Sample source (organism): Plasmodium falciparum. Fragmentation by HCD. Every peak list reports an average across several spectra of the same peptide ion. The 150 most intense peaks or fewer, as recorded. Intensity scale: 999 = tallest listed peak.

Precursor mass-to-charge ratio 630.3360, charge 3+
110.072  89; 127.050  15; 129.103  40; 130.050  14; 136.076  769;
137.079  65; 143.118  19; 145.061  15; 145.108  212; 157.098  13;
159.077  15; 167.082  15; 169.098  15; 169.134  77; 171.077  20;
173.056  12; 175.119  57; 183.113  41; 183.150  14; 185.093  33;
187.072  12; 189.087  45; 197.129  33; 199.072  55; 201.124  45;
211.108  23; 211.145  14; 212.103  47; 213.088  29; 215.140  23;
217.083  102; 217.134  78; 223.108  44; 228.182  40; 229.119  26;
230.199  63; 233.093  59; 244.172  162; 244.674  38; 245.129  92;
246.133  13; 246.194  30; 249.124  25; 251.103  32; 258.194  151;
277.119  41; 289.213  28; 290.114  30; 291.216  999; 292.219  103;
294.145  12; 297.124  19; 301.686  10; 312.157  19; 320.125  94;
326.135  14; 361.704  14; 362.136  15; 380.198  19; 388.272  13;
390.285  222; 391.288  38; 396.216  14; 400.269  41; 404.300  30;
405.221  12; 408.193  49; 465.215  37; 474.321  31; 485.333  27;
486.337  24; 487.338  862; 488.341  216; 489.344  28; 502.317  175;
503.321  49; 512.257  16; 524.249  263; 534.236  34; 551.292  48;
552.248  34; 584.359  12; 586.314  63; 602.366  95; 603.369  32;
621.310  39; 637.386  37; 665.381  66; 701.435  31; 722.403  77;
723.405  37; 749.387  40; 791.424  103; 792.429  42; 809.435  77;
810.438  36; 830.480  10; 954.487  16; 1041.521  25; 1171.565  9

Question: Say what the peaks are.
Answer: 291.216 [y1] | 390.285 [y2] | 487.338 [y3] | 244.172 [y3(2+)] | 602.366 [y4] | 301.686 [y4(2+)] | 701.435 [y5] | 830.480 [y6] | 512.257 [y12(3+)] | 258.194 [b1] | 502.317 [b3] | 665.381 [b4] | 722.403 [b5] | 809.435 [b6] | 584.359 [y4-H2O] | 791.424 [b6-H2O] | 954.487 [b7-H2O] | 1041.521 [b8-H2O] | 230.199 [a1] | 474.321 [a3] | 637.386 [a4] | 127.050 [internal GS-H2O] | 145.061 [internal GS] | 169.134 [internal PV-CO] | 185.093 [internal DP-CO] | 189.087 [internal SE-CO] | 197.129 [internal PV] | 199.072 [internal SE-H2O] | 201.124 [internal EV-CO] | 211.108 [internal EV-H2O] | 213.088 [internal DP] | 217.083 [internal SE] | 217.134 [internal PF-CO] | 223.108 [internal SY-CO] | 229.119 [internal EV] | 233.093 [internal SY-H2O] | 245.129 [internal PF] | 251.103 [internal SY] | 312.157 [internal VDP] | 408.193 [internal PFY] | 465.215 [internal PFYG] | 552.248 [internal PFYGS] | 136.076 [Imm-Y] | 145.108 [tag ion] | 137.079 [Imm-Y isotope] | 244.674 [y3(2+) isotope] | 246.133 [internal PF isotope] | 292.219 [y1 isotope] | 391.288 [y2 isotope] | 488.341 [y3 isotope] | 489.344 [y3 2nd isotope] | 503.321 [b3 isotope] | 603.369 [y4 isotope] | 723.405 [b5 isotope] | 792.429 [b6-H2O isotope] | 810.438 [b6 isotope]

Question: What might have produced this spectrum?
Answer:
  [iTRAQ4plex]-IPFYGSYSEVDPVK[iTRAQ4plex] (confident)